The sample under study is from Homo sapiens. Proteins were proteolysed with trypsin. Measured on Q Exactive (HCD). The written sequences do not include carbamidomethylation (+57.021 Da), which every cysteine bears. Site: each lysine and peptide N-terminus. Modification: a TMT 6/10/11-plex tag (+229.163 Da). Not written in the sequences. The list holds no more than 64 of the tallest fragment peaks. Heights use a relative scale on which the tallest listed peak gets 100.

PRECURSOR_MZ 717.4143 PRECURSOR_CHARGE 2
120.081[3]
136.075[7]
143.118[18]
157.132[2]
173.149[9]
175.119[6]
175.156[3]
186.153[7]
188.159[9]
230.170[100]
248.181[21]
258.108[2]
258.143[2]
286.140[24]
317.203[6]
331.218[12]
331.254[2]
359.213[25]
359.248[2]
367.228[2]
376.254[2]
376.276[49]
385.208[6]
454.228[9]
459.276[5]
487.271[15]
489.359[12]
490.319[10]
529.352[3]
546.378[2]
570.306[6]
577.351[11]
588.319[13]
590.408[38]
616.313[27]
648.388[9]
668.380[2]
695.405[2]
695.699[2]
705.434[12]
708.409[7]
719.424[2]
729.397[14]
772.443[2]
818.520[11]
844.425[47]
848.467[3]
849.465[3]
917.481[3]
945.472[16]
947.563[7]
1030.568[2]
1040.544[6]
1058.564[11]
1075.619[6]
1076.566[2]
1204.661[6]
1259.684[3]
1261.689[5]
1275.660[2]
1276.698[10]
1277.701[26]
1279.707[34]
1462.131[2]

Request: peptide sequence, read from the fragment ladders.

At charge 2+, a precursor m/z of 717.4143 gives a neutral mass of 1432.814 Da.

y-ion ladder, read starting at the C-terminus, from H2O plus a proton (19.018):
y1 376.276: +357.258 = K(+229.16)
y2 489.359: +113.083 = L/I
y3 590.408: +101.049 = T
y4 705.434: +115.026 = D
y5 818.520: +113.086 = L/I
y6 947.563: +129.043 = E
y7 1075.619: +128.056 = Q
How far from the last y ion to MH+? 358.20 = E with the terminal +229.16

From a start of one proton (1.007), the b ions read from the N-terminal end:
b1 359.213: +358.206 = E with the terminal +229.16
b2 487.271: +128.058 = Q
b3 616.313: +129.042 = E
b4 729.397: +113.084 = L/I
b5 844.425: +115.028 = D
b6 945.472: +101.047 = T
b7 1058.564: +113.092 = L/I
How far from the last b ion to MH+ minus water? 357.25 = K(+229.16)

The matched peptide reads EQELDTLK and has a calculated mass of 1432.818 Da. Telling L from I takes more than these masses.

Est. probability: 99%
Annotation: tag ion (230.170), y1 (376.276), b5 (844.425), y3 (590.408), b3 (616.313), b1 (359.213), b6 (945.472), b2 (487.271), b4 (729.397), a3 (588.319), a1 (331.218), y2 (489.359), y4 (705.434), y5 (818.520), b7 (1058.564), parent-H2O++ (708.409), y6 (947.563), b7-H2O (1040.544), y7 (1075.619), a2 (459.276), a6 (917.481), y1-NH3 (359.248), a7 (1030.568), internal-QE (258.108)